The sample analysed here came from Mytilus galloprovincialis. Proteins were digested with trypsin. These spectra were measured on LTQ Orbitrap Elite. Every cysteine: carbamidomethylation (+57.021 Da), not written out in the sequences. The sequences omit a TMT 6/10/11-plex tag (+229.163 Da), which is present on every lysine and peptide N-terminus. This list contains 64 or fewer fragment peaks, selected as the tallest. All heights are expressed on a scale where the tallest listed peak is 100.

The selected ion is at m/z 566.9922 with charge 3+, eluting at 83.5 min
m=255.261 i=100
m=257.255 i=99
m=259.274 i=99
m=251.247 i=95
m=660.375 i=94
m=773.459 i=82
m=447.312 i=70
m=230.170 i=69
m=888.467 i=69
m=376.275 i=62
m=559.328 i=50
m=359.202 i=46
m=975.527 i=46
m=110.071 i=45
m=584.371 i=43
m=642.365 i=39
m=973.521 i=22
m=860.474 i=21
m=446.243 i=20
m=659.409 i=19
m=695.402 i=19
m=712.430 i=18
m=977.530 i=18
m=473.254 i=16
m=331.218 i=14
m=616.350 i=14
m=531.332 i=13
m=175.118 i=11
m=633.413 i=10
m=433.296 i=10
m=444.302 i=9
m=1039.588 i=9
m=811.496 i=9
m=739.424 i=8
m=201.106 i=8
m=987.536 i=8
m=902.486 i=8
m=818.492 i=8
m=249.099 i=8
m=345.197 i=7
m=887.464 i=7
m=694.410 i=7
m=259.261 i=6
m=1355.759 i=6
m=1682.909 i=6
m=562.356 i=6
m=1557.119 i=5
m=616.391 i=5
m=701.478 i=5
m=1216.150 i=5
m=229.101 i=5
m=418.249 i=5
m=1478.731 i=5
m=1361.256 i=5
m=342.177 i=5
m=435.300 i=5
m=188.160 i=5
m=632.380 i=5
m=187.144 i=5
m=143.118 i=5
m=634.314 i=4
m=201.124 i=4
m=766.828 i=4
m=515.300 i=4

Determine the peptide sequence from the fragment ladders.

Given a precursor m/z of 566.9922 and a charge of 3+, the neutral mass equals 1697.955 Da.

y series, read from the C-terminus, starting from water plus a proton (19.018):
y1 376.275: +357.257 = K(+229.16)
y2 447.312: +71.037 = A
y3 584.371: +137.059 = H
y4 712.430: +128.059 = Q
y5 811.496: +99.066 = V
y7 1039.588: +228.092 = possibly D + L/I, or E + V, or M + P, or N + N
Step from the last y ion to MH+: 659.37 = a gap, left open

b series, read from the N-terminus, starting from a proton (1.007):
b1 345.197: +344.190 = D with the terminal +229.16
b2 446.243: +101.046 = T
b3 559.328: +113.085 = L/I
b4 660.375: +101.047 = T
b6 888.467: +228.092 = possibly D + L/I, or E + V, or M + P, or N + N
b7 987.536: +99.069 = V

What the steps support is DTLT{228.092}VQHAK; they leave the rest open. I and L are not distinguished.

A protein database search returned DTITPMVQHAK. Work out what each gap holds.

228.092 Da is PM, whose residues add up to 228.093.
Peptide mass: 1697.954 Da (calculated).

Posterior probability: 0.99
Annotated peaks: 376.275 -> y1, 447.312 -> y2, 584.371 -> y3, 712.430 -> y4, 811.496 -> y5, 1039.588 -> y7, 345.197 -> b1, 446.243 -> b2, 559.328 -> b3, 660.375 -> b4, 888.467 -> b6, 987.536 -> b7, 695.402 -> y4-NH3, 642.365 -> b4-H2O, 739.424 -> b5-H2O, 418.249 -> a2, 531.332 -> a3, 632.380 -> a4, 860.474 -> a6, 110.071 -> immonium H, 230.170 -> cleaved tag